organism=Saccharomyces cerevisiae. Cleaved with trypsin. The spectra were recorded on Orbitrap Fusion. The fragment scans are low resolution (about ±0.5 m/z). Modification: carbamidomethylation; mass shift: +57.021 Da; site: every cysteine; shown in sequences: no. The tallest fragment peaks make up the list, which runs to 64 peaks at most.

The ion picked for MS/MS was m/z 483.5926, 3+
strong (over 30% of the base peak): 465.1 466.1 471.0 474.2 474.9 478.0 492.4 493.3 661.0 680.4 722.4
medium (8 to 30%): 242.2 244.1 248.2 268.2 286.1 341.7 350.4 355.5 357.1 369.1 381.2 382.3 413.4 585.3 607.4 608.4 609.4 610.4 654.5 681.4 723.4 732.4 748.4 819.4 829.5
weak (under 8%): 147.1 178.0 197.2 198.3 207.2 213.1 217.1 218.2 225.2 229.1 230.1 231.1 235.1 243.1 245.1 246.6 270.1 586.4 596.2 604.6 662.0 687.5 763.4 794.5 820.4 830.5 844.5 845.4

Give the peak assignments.
ion	m/z
y4	492.4
y6	722.4
y4 iso1	493.3
prec-H2O(3+)	478.0
y11(2+)	661.0
y5	607.4
y6 iso1	723.4
b6-H2O(2+)	355.5
y2	248.2
y5 iso1	608.4
b2	242.2
y10(2+)	604.6
y1	147.1
b2-NH3	225.2

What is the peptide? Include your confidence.
1) KIKDEIDDPFTK (prob. 99%)

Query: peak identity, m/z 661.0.
At m/z 661.0: y11(2+), corresponding to the last 11 residues (IKDEIDDPFTK), charge 2+.

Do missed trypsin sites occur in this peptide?
2 missed, following K1 and K3.

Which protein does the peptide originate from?
SWI/SNF chromatin-remodeling complex subunit SWI1 (SWI1, P09547), residues 890 to 901.